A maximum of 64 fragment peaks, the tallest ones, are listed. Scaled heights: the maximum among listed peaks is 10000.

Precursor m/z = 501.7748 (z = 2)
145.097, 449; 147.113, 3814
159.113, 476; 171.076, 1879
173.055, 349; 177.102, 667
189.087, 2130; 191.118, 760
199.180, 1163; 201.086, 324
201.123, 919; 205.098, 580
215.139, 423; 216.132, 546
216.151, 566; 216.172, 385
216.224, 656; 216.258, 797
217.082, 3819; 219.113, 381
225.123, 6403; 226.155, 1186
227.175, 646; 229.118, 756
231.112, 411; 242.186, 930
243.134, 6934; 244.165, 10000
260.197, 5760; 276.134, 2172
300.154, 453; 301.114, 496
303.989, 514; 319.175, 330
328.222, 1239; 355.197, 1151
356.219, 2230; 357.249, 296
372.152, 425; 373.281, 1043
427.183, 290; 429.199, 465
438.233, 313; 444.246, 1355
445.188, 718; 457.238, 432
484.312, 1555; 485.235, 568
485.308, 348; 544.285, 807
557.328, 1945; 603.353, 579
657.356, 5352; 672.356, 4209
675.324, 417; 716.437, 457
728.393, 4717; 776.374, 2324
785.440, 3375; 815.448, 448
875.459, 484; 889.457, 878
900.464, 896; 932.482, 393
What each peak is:
m/z 544.285: y5
m/z 675.324: y6
m/z 776.374: y7
m/z 889.457: y8
m/z 227.175: b2
m/z 328.222: b3
m/z 199.180: a2
Peptide call: LLTMNSAPR [high]
PTMs: none; Mass error: +2.2 ppm; Matched intensity: 8%; Cleavages seen: 4 of 8; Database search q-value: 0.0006; Measured neutral mass: 1001.535 Da
Probable co-eluting peptide: TDIDIAEPK/2 at m/z 501.26, with y1 147.113, b2 217.082, y2 244.165, y4 444.246, y5 557.328, y6 672.356, y7 785.440, y8 900.464

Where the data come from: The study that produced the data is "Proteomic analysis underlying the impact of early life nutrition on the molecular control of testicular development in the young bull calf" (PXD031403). The origin of the sample is Bos taurus. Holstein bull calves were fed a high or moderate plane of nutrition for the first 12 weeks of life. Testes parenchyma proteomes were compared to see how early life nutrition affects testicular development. Recorded for this sample: material: testes parenchyma. Peptides were produced with trypsin as the protease. Spectra from Q Exactive, fragmentation method HCD.